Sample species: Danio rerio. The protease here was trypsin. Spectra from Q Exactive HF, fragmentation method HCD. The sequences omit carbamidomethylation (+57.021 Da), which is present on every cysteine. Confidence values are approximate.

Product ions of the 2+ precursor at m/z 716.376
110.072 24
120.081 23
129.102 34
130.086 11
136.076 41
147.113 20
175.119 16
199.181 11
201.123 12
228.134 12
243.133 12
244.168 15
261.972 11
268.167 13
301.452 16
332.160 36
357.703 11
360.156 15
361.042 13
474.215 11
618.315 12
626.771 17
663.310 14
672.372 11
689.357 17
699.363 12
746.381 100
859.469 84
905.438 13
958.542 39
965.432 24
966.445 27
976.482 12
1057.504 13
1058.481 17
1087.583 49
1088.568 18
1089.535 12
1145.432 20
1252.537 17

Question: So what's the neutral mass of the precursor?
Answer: That works out to 1430.737 Da: (m/z − 1.00728) × 2.

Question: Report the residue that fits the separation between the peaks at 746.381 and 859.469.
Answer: It works out to 113.088, which fits leucine or isoleucine (L/I) (residue mass 113.084).

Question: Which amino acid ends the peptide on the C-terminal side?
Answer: R = arginine.

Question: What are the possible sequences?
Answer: GSSIEVIGAESLNR
ID confidence: confident
Other candidates: -

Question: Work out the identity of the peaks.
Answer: {"175.119": "y1", "618.315": "y5", "689.357": "y6", "746.381": "y7", "859.469": "y8", "958.542": "y9", "1087.583": "y10", "474.215": "b5"}

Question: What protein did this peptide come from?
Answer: Protein-glucosylgalactosylhydroxylysine glucosidase (pgghg, A0JMP0), residues 196 to 209.